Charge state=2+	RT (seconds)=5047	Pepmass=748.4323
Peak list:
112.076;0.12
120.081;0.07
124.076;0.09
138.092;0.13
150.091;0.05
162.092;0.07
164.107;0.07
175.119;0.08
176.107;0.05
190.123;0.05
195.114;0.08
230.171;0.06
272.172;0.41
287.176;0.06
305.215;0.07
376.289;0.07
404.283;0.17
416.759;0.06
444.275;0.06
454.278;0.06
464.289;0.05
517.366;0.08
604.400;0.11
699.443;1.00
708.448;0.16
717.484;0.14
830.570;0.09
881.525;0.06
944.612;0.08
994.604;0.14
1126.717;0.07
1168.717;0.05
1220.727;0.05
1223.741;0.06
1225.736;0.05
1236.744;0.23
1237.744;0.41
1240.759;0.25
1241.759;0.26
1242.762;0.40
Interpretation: [TMTpro]-VLSLLNLS[Phospho]PR
Assignment confidence: firm
Modified residues: a TMTpro tag on the N-terminus and phosphorylation on S8; Chemical formula: C58[13C]7H116N15[15N]2O20P; Theoretical neutral mass: 1494.8496 Da; Mass error: +0.3 ppm; Explained intensity: 47%; Bonds covered: 8 of 9; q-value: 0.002; Specificity: one end was not made by the enzyme; Residues the ladder does not order: L7-S8
Explained peaks: 175.119 = y1, 272.172 = y2, 404.283 = b1, 517.366 = b2, 604.400 = b3, 717.484 = b4, 830.570 = b5, 944.612 = b6, 454.278 = y4-H3PO4, 881.525 = y8-H3PO4, 994.604 = y9-H3PO4, 1126.717 = b8-H3PO4, 376.289 = a1, 699.443 = p-H3PO4^2+, 305.215 = tag ion

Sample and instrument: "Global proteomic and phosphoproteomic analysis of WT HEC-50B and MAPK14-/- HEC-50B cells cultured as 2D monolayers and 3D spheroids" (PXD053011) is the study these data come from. Taxon: Homo sapiens. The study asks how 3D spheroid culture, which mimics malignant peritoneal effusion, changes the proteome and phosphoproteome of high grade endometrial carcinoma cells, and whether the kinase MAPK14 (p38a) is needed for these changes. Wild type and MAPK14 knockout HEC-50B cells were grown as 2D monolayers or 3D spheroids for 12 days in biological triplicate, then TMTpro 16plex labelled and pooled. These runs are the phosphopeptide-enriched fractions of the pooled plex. Proteins were digested with trypsin. Instrument = Orbitrap Exploris 480; fragmentation = HCD.